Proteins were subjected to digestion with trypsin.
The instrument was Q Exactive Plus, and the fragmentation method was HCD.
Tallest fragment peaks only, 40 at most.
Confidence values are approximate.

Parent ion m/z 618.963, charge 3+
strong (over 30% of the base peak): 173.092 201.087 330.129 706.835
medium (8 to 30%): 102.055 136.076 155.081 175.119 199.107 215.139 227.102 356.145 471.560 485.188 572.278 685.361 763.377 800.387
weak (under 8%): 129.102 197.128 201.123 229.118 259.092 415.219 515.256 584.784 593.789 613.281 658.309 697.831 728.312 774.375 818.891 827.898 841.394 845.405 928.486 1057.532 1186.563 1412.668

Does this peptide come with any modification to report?
None.

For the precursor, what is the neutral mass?
(m/z − 1.00728) × 3 = 1853.867 Da.

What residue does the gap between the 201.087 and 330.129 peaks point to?
The separation is 129.042, consistent with glutamate (E) at residue mass 129.043.

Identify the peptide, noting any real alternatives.
AEEIPEEEKDLGPQDR
Estimated confidence: secure, 99%

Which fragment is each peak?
[(102.055, "imm. E"), (155.081, "int GP"), (173.092, "a2"), (175.119, "y1"), (199.107, "int PE-CO"), (201.087, "b2"), (201.123, "int DL-CO"), (227.102, "int PE"), (229.118, "int DL"), (259.092, "int EE"), (330.129, "b3"), (356.145, "int PEE"), (485.188, "int PEEE"), (515.256, "y4"), (572.278, "y5"), (584.784, "y10-H2O^2+"), (593.789, "y10^2+"), (613.281, "parent-NH3^3+"), (658.309, "y11^2+"), (685.361, "y6"), (697.831, "y12-H2O^2+"), (706.835, "y12^2+"), (728.312, "int PEEEKD"), (763.377, "y13^2+"), (800.387, "y7"), (818.891, "y14-H2O^2+"), (827.898, "y14^2+"), (928.486, "y8"), (1057.532, "y9"), (1186.563, "y10"), (1412.668, "y12")]

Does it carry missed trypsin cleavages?
1, C-terminal to K9.

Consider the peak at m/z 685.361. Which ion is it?
Ion y6 is the peak at m/z 685.361: the last 6 residues (LGPQDR), charge 1+.